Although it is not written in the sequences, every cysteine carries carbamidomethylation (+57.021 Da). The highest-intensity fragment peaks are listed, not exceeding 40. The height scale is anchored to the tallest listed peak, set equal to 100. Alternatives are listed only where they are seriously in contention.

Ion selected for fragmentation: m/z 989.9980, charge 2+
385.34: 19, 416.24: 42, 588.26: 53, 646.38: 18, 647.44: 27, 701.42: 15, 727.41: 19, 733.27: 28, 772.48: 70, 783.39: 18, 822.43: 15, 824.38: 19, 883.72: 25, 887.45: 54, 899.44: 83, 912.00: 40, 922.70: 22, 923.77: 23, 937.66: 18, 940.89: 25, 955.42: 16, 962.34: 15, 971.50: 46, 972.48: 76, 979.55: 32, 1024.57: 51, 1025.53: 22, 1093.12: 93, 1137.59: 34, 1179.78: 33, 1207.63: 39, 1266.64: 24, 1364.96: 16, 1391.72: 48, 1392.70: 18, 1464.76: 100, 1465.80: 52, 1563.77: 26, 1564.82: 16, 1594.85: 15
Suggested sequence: VGGGPFPTELHDAIGDQLR
Confidence in the match: 0.99
Modified residues: none
Formula: C87H135N25O28
Calculated mass: 1977.9908 Da
Precursor error: -4.7 ppm
Matched intensity: 59%
Backbone bonds with an ion: 12 of 18
Taxon: Myxococcus xanthus
Measured neutral mass: 1977.981 Da
Residues the ladder does not order: G4-F6, P7-T8, G15-D16, Q17-R19
Fragment ions: {"416.24": "y3+", "588.26": "y5+", "701.42": "y6+", "733.27": "y13++", "772.48": "y7+", "824.38": "b9-H2O+", "883.72": "y16++", "887.45": "y8+", "912.00": "y17++", "940.89": "y18++", "955.42": "b10+", "1024.57": "y9+", "1025.53": "y9+ iso1", "1137.59": "y10+", "1207.63": "b12+", "1266.64": "y11+", "1391.72": "b14+", "1392.70": "b14+ iso1", "1464.76": "y13+", "1465.80": "y13+ iso1", "1563.77": "b16+", "1564.82": "b16+ iso1", "1594.85": "y14-NH3+"}

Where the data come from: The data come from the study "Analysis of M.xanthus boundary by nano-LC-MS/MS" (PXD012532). The sample comes from Myxococcus xanthus DK 1622. Proteomics of Myxococcus xanthus colony boundaries formed between wild-type DK1622 and the incompatible immunity mutant ΔMXAN_0049 on agar plates. Cells from the boundary zone are compared with cells from non-boundary interaction zones (DK1622 against DK1622 and ΔMXAN_0049 against ΔMXAN_0049), with three biological replicates each. Recorded for this sample: strain: DK1622; material: colony cells from interaction zone; medium: CTT agar (1.5%); pairing: wild type with wild type (non-boundary); genotype: wild type. The proteins underwent trypsin digestion. Recorded with CID fragmentation (instrument: LTQ Orbitrap Velos). Fragment m/z values are accurate only to about 0.5.